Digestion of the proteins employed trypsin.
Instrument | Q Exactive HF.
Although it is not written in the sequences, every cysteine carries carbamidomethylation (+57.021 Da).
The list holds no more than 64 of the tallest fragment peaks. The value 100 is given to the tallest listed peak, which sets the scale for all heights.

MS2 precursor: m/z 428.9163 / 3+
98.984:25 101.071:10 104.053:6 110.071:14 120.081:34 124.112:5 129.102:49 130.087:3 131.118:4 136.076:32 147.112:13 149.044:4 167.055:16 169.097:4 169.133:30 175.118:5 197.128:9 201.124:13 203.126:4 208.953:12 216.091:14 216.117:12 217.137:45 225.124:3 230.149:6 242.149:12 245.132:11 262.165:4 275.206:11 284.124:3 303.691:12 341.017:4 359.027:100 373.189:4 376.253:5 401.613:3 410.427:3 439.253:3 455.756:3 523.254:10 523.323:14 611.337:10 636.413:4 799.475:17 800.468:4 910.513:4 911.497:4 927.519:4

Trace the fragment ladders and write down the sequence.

At charge 3+, a precursor m/z of 428.9163 gives a neutral mass of 1283.727 Da.

Reading the y ions from the C-terminus, with water plus a proton (19.018) as the start:
y1 147.112: +128.094 = K
y2 275.206: +128.094 = K
y3 376.253: +101.047 = T
y4 523.323: +147.070 = F
y5 636.413: +113.090 = L/I
y6 799.475: +163.062 = Y
y7 927.519: +128.044 = Q
MH+ exceeds the last y ion by 357.22, corresponding to residues not identified by this step

Reading, N- to C-terminus: <357.22>QYLFTKK (unresolved stretches are given as masses). Any L could be I.

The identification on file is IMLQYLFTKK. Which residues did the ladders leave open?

357.22: IML, 357.209 by calculation
Peptide mass: 1283.731 Da (calculated).

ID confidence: firm, 99%
Annotation: 101.07 Q immonium, 104.05 M immonium, 120.08 F immonium, 129.10 y1-H2O, 130.09 y1-NH3, 136.08 Y immonium, 147.11 y1, 217.14 a2, 245.13 b2, 262.17 y4^2, 275.21 y2, 373.19 internal-MLQ, 376.25 y3, 455.76 y7-NH3^2, 523.32 y4, 636.41 y5, 799.48 y6, 910.51 y7-NH3, 927.52 y7